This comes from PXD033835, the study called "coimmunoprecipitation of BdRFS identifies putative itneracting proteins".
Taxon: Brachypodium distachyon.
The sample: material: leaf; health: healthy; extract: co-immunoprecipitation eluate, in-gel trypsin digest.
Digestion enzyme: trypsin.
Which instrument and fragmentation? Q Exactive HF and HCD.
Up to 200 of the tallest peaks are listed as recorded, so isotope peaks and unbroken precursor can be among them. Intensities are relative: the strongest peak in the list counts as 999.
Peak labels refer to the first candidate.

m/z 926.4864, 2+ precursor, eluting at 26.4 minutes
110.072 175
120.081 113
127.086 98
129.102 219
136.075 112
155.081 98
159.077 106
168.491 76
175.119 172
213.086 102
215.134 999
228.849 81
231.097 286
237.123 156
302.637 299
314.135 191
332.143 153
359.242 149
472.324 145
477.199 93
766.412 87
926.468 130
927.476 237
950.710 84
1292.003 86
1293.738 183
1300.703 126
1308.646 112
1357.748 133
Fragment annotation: 175.119 (y1 +R), 359.242 (y3 +AI), 472.324 (y4 +L), 1357.748 (y12), 231.097 (b2 +TE), 332.143 (b3 +T), 213.086 (b2-18), 314.135 (b3-18), 477.199 (b4-18), 136.075 (imm. Y)
Putative IDs:
1. TETYGPTEM(ox)IQILAIR: 0.90
PTMs: oxidation on M9
Monoisotopic mass: 1850.9448 Da
Precursor error: +7.3 ppm
Cleavages seen: 6 of 15
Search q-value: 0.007
Protein match: RuvB-like helicase (LOC100835511, I1HT67)
Protein positions: 362-377
Organism: Brachypodium distachyon
Observed mass: 1850.958 Da
Stretches of unproven order: T1-E2, G5-I12, A14-I15